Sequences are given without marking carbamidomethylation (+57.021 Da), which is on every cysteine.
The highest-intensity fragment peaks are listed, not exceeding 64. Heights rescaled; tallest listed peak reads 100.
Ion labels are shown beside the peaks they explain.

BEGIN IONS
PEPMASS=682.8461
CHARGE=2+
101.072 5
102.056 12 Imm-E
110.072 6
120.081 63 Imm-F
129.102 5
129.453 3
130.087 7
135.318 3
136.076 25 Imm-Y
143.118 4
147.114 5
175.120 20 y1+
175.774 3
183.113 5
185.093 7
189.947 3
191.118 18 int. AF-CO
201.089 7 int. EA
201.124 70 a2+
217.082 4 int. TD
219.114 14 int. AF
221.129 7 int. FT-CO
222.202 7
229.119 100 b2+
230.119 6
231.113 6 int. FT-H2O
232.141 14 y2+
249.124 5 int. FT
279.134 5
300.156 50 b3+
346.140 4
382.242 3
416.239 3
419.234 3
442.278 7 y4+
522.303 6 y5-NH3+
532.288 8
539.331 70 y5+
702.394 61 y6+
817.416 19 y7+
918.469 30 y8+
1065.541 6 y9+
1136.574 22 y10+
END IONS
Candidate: VEAFTDYPPLGR
P(correct): 0.99
Lower-ranked matches: nothing close
Elemental formula: C63H93N15O19
Monoisotopic mass: 1363.6772 Da
Bond coverage: 9 of 11
From protein: Elongation factor 1-alpha (TEF, Q09069)
Species: Sordaria macrospora
Measured neutral mass: 1363.678 Da
Order not fixed by the main ion series: V1-E2, P9-L10

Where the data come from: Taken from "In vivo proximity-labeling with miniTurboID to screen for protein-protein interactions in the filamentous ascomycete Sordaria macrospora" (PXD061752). This one is from Sordaria macrospora. Sample conditions: material: mycelium, biotin affinity-enriched proteins; medium: Biomalt maize medium. Enzymatic digestion was performed using trypsin. The experiment used Q Exactive HF as its mass spectrometer. Peaks come from MaxQuant's processed lists, in which most multiply charged fragments are given as 1+.